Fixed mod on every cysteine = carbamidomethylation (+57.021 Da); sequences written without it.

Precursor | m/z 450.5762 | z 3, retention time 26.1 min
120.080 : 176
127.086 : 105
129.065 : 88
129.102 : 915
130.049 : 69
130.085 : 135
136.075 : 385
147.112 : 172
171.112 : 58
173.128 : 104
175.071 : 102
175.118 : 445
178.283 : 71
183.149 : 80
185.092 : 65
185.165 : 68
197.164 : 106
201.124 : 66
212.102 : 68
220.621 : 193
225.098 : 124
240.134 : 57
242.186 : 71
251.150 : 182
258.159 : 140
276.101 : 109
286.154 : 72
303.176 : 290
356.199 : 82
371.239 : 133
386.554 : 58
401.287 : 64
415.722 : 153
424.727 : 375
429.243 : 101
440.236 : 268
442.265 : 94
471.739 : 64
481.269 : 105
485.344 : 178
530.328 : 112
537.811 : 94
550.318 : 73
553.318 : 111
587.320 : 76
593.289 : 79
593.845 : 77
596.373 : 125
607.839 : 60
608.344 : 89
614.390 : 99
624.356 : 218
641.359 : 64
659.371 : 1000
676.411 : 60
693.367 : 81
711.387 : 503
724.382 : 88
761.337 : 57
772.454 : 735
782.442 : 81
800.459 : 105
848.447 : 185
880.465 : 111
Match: AGM(+15.99)LLHSALHGAR (prob. 0.99)
PTMs: oxidation on M3; Elemental formula: C57H96N20O16S; Error: +2.5 ppm; Bond coverage: 10 of 12; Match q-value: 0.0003
What each peak is:
y1: 175.118
y3: 303.176
y4: 440.236
y4++: 220.621
y5: 553.318
y6: 624.356
y7: 711.387
y7++: 356.199
y8: 848.447
y8++: 424.727
y9++: 481.269
y10++: 537.811
b2: 129.065
b3: 276.101
y3-NH3: 286.154
y8-H2O++: 415.722
b3-CH4SO: 212.102
precursor-CH4SO+++: 429.243

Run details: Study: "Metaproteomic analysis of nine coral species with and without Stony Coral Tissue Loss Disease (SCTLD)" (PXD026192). The sample: organism: Dichocoenia stokesii; material: coral nubbin (tissue with skeleton). Proteolytic enzyme: trypsin. The instrument used was Orbitrap Fusion Lumos.